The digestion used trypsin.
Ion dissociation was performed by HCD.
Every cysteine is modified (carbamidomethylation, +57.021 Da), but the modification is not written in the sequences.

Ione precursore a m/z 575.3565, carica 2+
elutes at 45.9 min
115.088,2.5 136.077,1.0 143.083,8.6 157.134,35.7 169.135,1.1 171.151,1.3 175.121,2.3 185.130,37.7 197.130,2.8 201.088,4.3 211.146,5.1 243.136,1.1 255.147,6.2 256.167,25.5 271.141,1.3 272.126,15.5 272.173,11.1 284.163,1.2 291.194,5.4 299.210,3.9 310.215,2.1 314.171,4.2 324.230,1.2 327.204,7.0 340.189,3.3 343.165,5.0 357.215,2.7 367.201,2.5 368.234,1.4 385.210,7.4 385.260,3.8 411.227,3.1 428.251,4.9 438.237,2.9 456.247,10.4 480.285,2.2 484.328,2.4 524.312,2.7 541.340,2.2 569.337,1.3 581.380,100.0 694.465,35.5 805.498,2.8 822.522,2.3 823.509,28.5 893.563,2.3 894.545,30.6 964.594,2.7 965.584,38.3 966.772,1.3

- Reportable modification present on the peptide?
  Yep: deamidation on Q5.

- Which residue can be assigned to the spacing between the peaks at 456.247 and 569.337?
  For a gap of 113.090, the match is leucine or isoleucine (L/I), with residue mass 113.084.

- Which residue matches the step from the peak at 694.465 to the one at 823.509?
  The step is 129.044; glutamine (Q) with deamidation has residue mass 129.043 and matches it.

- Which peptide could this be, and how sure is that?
  ALAAQ(deam)LPVLPR, 99%

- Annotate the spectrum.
  115.088: internal AA-CO
143.083: internal AA
157.134: a2
169.135: internal PV-CO
175.121: y1
185.130: b2
197.130: internal PV
201.088: internal AQ(deam)
211.146: internal LP
243.136: internal Q(deam)L
255.147: y2-NH3
256.167: b3
272.126: internal AAQ(deam)
272.173: y2
291.194: y5²⁺
299.210: a4
310.215: internal LPV
314.171: internal AQ(deam)L
327.204: b4
340.189: internal Q(deam)LP
368.234: y3-NH3
385.210: internal LAAQ(deam)
385.260: y3
411.227: internal AQ(deam)LP
428.251: a5
438.237: b5-H2O
456.247: b5
484.328: y4
541.340: a6
569.337: b6
581.380: y5
694.465: y6
823.509: y7
894.545: y8
965.584: y9

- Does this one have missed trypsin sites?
  No.